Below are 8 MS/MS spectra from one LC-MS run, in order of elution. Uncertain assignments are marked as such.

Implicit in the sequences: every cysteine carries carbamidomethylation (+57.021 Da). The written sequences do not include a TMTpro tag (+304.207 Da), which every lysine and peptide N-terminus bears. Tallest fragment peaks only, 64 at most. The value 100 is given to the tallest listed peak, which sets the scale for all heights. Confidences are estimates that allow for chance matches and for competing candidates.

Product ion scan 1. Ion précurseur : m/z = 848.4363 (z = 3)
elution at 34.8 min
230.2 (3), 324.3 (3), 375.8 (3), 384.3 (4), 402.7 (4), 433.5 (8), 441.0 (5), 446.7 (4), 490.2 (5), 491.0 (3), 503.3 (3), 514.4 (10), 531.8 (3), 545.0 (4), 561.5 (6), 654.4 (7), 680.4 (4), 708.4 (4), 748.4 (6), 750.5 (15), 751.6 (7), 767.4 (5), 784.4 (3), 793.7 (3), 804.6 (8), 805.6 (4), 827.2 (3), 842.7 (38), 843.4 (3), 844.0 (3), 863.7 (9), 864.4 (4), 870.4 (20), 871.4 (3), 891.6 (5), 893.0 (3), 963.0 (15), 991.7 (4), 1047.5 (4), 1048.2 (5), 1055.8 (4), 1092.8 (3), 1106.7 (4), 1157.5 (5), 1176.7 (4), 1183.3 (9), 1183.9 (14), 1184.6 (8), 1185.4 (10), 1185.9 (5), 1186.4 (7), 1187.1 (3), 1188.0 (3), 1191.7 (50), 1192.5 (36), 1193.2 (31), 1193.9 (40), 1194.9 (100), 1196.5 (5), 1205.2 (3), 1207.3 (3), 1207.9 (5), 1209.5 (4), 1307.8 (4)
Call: QQNESAGSEAQEVIPRPAGNR picked at isotope +1, 0.99
Molecular formula: C98[13C]7H173N33[15N]2O38
Source protein: Smad nuclear-interacting protein 1 (Snip1, Q8BIZ6)
Taxon: Mus musculus
Identified fragments: b1 at 433.5; y5 at 514.4; b2 at 561.5; y7-NH3 at 750.5; y7-NH3 13C at 751.6; y7 at 767.4; b4 at 804.6; b4 13C at 805.6; y8-NH3 or a5 at 863.7; y17(2+) at 870.4; b5 at 891.6; y20(2+) at 1055.8; b8 at 1106.7; y12 at 1307.8

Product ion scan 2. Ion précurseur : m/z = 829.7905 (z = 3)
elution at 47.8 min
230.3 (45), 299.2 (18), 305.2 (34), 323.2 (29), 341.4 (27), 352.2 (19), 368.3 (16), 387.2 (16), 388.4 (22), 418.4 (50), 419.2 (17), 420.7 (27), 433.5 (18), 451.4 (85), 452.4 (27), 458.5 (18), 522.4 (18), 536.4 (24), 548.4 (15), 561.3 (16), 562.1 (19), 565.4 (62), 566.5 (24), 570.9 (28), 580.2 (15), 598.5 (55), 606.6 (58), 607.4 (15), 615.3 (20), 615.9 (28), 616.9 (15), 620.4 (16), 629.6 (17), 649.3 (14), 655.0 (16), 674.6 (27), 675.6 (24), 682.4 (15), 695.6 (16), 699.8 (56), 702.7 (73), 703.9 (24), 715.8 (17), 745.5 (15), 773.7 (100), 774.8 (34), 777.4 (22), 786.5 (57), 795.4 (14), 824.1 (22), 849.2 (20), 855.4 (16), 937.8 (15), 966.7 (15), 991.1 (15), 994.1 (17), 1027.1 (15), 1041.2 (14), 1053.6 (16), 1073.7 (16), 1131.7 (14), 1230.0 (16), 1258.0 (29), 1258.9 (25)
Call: IFHAPNSSAPSSSLSTFK picked at isotope +1, 0.99
Molecular formula: C100[13C]14H178N24[15N]4O33
Source protein: Activity-dependent neuroprotector homeobox protein (Adnp, Q9Z103)
Taxon: Mus musculus
Identified fragments: b1 at 418.4; b1 13C at 419.2; y1-H2O at 433.5; y1 at 451.4; y1 13C at 452.4; b7(2+) at 536.4; b2 at 565.4; b2 13C at 566.5; b8(2+) at 580.2; y2 at 598.5; b9-H2O(2+) at 606.6; y9(2+) at 629.6; a3 at 674.6; y3 at 699.8; b3 at 702.7; b3 13C at 703.9; b4 at 773.7; b4 13C at 774.8; y4 at 786.5; b6-H2O at 966.7; b7-H2O at 1053.6; y7 at 1073.7; b9 at 1230.0; y9 at 1258.0; y9 13C at 1258.9

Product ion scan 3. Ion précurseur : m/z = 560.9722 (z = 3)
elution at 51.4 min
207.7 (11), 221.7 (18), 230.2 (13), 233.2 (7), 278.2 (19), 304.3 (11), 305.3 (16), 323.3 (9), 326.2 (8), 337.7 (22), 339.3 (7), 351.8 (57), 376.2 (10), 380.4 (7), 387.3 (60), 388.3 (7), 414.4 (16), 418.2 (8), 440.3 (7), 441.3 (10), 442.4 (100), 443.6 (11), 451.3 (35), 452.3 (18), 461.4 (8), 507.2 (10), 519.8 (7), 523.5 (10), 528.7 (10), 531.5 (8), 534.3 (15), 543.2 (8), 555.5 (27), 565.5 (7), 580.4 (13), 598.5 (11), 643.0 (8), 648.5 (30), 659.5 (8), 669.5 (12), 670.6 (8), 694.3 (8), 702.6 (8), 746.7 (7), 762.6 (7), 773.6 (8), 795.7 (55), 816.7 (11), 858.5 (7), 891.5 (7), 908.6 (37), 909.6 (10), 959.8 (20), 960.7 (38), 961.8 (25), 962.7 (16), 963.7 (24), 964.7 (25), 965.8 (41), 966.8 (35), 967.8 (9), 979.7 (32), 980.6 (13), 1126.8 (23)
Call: HIFALFNTEQ[+0.9840]R, 0.90; or HIFALFN[+0.9840]TEQR, 0.10
The doubt is over which residue is modified.
Molecular formula: C71[13C]7H118N18[15N]2O21
Source protein: Dynamin-1 (Dnm1, P39053)
Taxon: Mus musculus
Identified fragments under the best match: b2(2+) at 278.2; y2 at 304.3; b3(2+) at 351.8; b4(2+) at 387.3; a1 at 414.4; b1 at 442.4; y4 at 534.3; b7-H2O(2+) at 565.5; y5 at 648.5; b3 at 702.6; b4 at 773.6; y6 at 795.7; y7-NH3 at 891.5; y7 at 908.6; y7 13C at 909.6; y8 at 979.7; y8 13C at 980.6; y9 at 1126.8

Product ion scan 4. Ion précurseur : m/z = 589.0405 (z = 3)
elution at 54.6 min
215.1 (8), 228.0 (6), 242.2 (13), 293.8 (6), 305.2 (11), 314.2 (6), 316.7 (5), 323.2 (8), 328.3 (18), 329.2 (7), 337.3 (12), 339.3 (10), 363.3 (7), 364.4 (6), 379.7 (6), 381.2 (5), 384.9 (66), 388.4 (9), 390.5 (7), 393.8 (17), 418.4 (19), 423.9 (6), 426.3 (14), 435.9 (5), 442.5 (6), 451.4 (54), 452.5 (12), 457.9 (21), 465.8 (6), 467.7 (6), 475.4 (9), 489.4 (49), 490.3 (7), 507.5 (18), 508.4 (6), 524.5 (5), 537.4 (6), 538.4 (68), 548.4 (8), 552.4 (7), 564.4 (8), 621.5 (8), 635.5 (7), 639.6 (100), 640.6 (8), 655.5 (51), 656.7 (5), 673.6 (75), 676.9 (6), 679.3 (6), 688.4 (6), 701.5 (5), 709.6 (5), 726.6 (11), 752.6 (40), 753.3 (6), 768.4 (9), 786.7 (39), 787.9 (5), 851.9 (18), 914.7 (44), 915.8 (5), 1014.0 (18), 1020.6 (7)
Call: IAPSLQVITSK, 0.99
Molecular formula: C68[13C]14H143N15[15N]4O22
Source protein: Serine/threonine-protein kinase mTOR (Mtor, Q9JLN9)
Taxon: Mus musculus
Specificity: one end was not made by the enzyme
Identified fragments: b5-H2O(2+) at 384.9; a1 at 390.5; b5(2+) at 393.8; b1 at 418.4; y5(2+) at 426.3; y1 at 451.4; y1 13C at 452.5; b6(2+) at 457.9; b2 at 489.4; b2 13C at 490.3; b7(2+) at 507.5; y2 at 538.4; y3-H2O at 621.5; y3 at 639.6; y3 13C at 640.6; b4-H2O at 655.5; b4 at 673.6; y4 at 752.6; b5 at 786.7; y5 at 851.9; b6 at 914.7; b6 13C at 915.8; b7 at 1014.0

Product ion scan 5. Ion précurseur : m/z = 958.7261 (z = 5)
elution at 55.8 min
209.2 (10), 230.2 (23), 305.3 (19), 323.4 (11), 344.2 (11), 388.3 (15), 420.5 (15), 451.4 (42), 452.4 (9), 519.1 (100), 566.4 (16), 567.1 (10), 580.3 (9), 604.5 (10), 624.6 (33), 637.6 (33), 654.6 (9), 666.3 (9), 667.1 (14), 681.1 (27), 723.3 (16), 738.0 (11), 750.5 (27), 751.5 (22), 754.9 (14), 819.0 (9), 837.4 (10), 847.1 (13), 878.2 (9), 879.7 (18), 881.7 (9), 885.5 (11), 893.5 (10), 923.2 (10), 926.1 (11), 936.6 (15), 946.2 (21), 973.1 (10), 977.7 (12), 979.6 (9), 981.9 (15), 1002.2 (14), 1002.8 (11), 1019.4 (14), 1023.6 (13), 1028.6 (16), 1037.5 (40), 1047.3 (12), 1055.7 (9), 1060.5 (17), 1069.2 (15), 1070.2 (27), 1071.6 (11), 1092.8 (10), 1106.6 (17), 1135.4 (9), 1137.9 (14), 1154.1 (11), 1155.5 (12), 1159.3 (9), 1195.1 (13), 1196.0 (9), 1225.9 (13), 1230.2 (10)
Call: DAIKPNLM[+15.9949]QTLEGTPVFVHAGPFANIAHGNSSVLADK picked at isotope +1, 0.90
Molecular formula: C196[13C]21H346N50[15N]6O62S
Source protein: Monofunctional C1-tetrahydrofolate synthase, mitochondrial (Mthfd1l, Q3V3R1)
Taxon: Mus musculus
Identified fragments: y1 at 451.4; y1 13C at 452.4; b4(2+) at 519.1; y2 at 566.4; b3 at 604.5; b6(2+) at 624.6; y3 at 637.6; b7(2+) at 681.1; y4 at 750.5; y6 at 936.6; y16(2+) at 973.1; y7 at 1023.6; y18(2+) at 1037.5; b14(2+) at 1069.2; y20(2+) at 1155.5

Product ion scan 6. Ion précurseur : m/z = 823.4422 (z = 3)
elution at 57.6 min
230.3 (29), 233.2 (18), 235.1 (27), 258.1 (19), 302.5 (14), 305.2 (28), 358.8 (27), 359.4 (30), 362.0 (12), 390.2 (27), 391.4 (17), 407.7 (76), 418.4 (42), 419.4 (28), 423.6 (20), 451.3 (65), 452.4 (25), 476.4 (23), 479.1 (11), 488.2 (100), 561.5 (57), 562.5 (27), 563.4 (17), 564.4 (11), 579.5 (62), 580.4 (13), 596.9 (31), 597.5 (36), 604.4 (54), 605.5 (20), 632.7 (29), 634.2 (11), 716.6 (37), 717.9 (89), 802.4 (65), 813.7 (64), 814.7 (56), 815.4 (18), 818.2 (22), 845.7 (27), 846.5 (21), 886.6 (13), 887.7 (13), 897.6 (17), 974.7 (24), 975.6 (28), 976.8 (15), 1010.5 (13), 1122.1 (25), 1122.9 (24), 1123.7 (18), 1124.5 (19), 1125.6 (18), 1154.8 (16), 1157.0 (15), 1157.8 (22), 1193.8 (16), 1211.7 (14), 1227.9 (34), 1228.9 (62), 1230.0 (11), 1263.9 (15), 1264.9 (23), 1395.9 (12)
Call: GNQLQEFAAMLM[+15.9949]PHQK picked at isotope +1, 0.55; or GNQLQEFAAM[+15.9949]LMPHQK picked at isotope +1, 0.40
The doubt is over which residue is modified.
Source protein: COP9 signalosome complex subunit 4 (Cops4, O88544)
Taxon: Mus musculus
Identified fragments under the best match: y4(2+) at 407.7; b5(2+) at 423.6; y1 at 451.3; y1 13C at 452.4; b2 at 476.4; y2-H2O or b7(2+) at 561.5; y2 at 579.5; y2 13C at 580.4; b8(2+) at 596.9; b3 at 604.4; b3 13C at 605.5; b9(2+) at 632.7; y3 at 716.6; y4 at 813.7; b5 at 845.7; b6 at 974.7; b9 at 1263.9

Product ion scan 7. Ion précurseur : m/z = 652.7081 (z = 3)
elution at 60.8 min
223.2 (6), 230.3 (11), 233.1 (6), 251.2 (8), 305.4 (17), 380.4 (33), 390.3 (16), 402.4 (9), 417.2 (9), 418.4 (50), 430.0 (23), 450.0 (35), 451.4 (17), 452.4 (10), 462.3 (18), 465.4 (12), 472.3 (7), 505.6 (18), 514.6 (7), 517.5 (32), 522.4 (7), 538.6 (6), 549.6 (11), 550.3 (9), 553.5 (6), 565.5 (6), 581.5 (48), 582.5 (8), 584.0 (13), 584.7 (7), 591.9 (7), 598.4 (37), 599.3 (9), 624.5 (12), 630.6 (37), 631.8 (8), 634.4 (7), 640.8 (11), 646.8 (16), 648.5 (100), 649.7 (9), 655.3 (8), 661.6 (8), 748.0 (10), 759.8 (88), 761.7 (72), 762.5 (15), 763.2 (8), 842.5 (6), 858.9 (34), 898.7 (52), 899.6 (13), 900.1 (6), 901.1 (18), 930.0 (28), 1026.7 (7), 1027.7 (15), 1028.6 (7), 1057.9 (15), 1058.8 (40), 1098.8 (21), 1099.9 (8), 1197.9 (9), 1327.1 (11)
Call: LVLEVAQ[+0.9840]HLGESTVR, 0.98
Molecular formula: C80[13C]7H147N21[15N]2O27
Source protein: ATP synthase F(1) complex catalytic subunit beta, mitochondrial (Atp5f1b, P56480)
Taxon: Mus musculus
Identified fragments: b4(2+) at 380.4; b1 at 418.4; b5(2+) at 430.0; y8(2+) at 450.0; y4 at 462.3; y9-H2O(2+) at 505.6; y9(2+) at 514.6; b2 at 517.5; y10(2+) at 550.3; b8(2+) at 598.4; b3 at 630.6; b3 13C at 631.8; y6 at 648.5; b11(2+) at 748.0; b4 at 759.8; y7 at 761.7; y7 13C at 762.5; b5 at 858.9; y8 at 898.7; y8 13C at 899.6; y9 at 1027.7; y9 13C at 1028.6; b7 at 1058.8; y10 at 1098.8; y10 13C at 1099.9; y11 at 1197.9

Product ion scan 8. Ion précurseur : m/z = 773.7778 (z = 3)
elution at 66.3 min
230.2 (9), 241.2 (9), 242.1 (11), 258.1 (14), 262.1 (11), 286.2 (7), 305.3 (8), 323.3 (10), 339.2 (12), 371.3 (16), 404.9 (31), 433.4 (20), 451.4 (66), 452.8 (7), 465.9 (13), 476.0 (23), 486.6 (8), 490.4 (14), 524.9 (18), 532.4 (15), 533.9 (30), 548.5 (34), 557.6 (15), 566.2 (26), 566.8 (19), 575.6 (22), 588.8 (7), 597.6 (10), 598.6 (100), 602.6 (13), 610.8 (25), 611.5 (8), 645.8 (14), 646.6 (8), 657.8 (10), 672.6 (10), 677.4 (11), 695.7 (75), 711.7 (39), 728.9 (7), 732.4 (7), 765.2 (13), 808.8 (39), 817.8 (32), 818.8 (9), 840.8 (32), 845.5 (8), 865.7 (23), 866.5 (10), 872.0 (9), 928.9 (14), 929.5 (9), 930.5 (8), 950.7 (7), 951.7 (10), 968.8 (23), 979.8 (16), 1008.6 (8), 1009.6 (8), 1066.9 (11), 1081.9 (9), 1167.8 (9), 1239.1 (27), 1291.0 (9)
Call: AATFIGNSTAIQELFK, 0.99
Molecular formula: C94[13C]14H173N21[15N]4O30
Source protein: Tubulin beta-4A chain (Tubb4a, Q9D6F9)
Taxon: Mus musculus
Specificity: one end was not made by the enzyme
Identified fragments: b5(2+) at 404.9; y1 at 451.4; b8(2+) at 533.9; b3 at 548.5; b9-H2O(2+) at 575.6; y2 at 598.6; b4 at 695.7; y3 at 711.7; b5 at 808.8; y4 at 840.8; b6 at 865.7; b6 13C at 866.5; y5-H2O at 950.7; y5-NH3 or a7 at 951.7; y5 at 968.8; b7 at 979.8; b8 at 1066.9; y6 at 1081.9; b9 at 1167.8

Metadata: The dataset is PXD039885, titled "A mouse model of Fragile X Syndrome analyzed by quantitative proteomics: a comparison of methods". This sample is of Mus musculus origin. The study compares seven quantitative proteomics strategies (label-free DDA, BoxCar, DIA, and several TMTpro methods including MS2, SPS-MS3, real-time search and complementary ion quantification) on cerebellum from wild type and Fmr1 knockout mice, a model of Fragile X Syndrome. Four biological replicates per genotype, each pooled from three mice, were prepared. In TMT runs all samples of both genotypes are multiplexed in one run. Conditions of this sample: material: cerebellum; tmt mix: wild type and Fmr1 knockout. Peptides were generated by digestion with trypsin. Instrument = Orbitrap Eclipse; fragmentation = HCD. Expect fragment mass errors of up to 0.5 m/z.